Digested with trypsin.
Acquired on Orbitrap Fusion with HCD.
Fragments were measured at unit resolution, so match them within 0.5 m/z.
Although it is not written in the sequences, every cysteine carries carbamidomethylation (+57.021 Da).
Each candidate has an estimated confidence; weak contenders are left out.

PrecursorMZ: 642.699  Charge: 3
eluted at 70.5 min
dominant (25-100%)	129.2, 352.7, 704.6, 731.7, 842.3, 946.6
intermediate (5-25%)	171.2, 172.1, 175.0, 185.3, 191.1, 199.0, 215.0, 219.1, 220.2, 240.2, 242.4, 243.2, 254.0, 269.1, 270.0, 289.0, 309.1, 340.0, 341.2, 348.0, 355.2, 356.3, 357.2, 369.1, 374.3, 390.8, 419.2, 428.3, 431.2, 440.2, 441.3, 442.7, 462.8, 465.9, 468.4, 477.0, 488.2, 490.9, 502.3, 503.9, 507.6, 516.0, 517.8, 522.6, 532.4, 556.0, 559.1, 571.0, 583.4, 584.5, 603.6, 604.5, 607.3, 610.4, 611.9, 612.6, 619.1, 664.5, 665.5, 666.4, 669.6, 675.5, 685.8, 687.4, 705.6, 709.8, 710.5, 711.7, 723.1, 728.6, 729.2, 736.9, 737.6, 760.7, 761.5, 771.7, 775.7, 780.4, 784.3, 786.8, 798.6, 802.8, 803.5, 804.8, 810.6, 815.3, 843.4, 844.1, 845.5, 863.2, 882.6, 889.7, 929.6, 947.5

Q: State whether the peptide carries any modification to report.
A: None to report.

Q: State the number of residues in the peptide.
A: Residue count: 19.

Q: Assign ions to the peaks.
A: 607.3 y5, 704.6 y6, 352.7 y6++, 775.7 y7, 889.7 y8, 946.6 y9, 559.1 y11++, 468.4 b4, 356.3 b7++, 810.6 b8, 441.3 b9++, 490.9 b10++, 611.9 b13++, 705.6 y6 iso1, 947.5 y9 iso1

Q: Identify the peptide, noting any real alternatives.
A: EKLPGSVVAVGNAPTALFR - very high